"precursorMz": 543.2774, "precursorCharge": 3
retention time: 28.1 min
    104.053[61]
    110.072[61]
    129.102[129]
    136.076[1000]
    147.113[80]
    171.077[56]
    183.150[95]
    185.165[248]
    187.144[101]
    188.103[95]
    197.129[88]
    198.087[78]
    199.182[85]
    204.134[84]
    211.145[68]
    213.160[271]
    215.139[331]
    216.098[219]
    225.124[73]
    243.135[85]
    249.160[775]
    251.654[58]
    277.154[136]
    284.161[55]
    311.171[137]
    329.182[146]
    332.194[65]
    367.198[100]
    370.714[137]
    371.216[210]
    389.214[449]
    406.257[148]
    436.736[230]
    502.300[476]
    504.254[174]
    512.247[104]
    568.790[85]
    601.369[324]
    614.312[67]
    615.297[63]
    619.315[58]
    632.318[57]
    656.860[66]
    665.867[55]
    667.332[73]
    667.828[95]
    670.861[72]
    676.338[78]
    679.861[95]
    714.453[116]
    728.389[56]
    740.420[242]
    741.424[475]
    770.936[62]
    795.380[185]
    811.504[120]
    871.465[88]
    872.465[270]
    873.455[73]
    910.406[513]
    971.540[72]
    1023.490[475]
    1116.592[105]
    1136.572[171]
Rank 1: YINTLIDYQHYGK
Certainty: 99%
Mods: none | Formula: C76H110N18O22 | Calculated monoisotopic mass: 1626.8042 Da | Precursor error: +3.8 ppm | Backbone bonds with an ion: 11 of 12 | Organism: Cellulophaga lytica | Measured neutral mass: 1626.810 Da
Fragment annotation:
    104.053[61] (unassigned)
    110.072[61] (imm. H)
    129.102[129] (y1-H2O)
    136.076[1000] (imm. Y)
    147.113[80] (y1)
    171.077[56] (unassigned)
    183.150[95] (unassigned)
    185.165[248] (unassigned)
    187.144[101] (TL-CO internal)
    188.103[95] (NT-CO internal)
    197.129[88] (TL-H2O internal)
    198.087[78] (NT-H2O internal)
    199.182[85] (unassigned)
    204.134[84] (y2)
    211.145[68] (unassigned)
    213.160[271] (unassigned)
    215.139[331] (TL internal)
    216.098[219] (NT internal)
    225.124[73] (unassigned)
    243.135[85] (unassigned)
    249.160[775] (a2)
    251.654[58] (unassigned)
    277.154[136] (b2)
    284.161[55] (unassigned)
    311.171[137] (INT-H2O internal)
    329.182[146] (INT internal)
    332.194[65] (unassigned)
    367.198[100] (y3)
    370.714[137] (unassigned)
    371.216[210] (unassigned)
    389.214[449] (unassigned)
    406.257[148] (unassigned)
    436.736[230] (unassigned)
    502.300[476] (unassigned)
    504.254[174] (y4)
    512.247[104] (y8²⁺)
    568.790[85] (y9²⁺)
    601.369[324] (unassigned)
    614.312[67] (unassigned)
    615.297[63] (unassigned)
    619.315[58] (y10²⁺)
    632.318[57] (y5)
    656.860[66] (unassigned)
    665.867[55] (unassigned)
    667.332[73] (y11-H2O²⁺)
    667.828[95] (y11-NH3²⁺)
    670.861[72] (unassigned)
    676.338[78] (y11²⁺)
    679.861[95] (unassigned)
    714.453[116] (unassigned)
    728.389[56] (unassigned)
    740.420[242] (unassigned)
    741.424[475] (unassigned)
    770.936[62] (unassigned)
    795.380[185] (y6)
    811.504[120] (unassigned)
    871.465[88] (unassigned)
    872.465[270] (unassigned)
    873.455[73] (unassigned)
    910.406[513] (y7)
    971.540[72] (unassigned)
    1023.490[475] (y8)
    1116.592[105] (unassigned)
    1136.572[171] (y9)
Another precursor seems to contribute: EIDGGKEKISTSLPLVIGGQK, charge 4, m/z 543.06; its peaks: b2 = 243.135, y3 = 332.194, y4 = 389.214, y5 = 502.300, y6 = 601.369, y7 = 714.453, y8 = 811.504

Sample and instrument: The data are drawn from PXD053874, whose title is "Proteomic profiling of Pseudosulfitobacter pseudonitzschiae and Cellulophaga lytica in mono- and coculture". Species listed for the study: Cellulophaga lytica and Pseudosulfitobacter pseudonitzschiae. Experimental condition: material: cells from agar colonies; medium: RMAR agar (1.2% agar). enzyme=trypsin. Instrument: Orbitrap Exploris 480, HCD.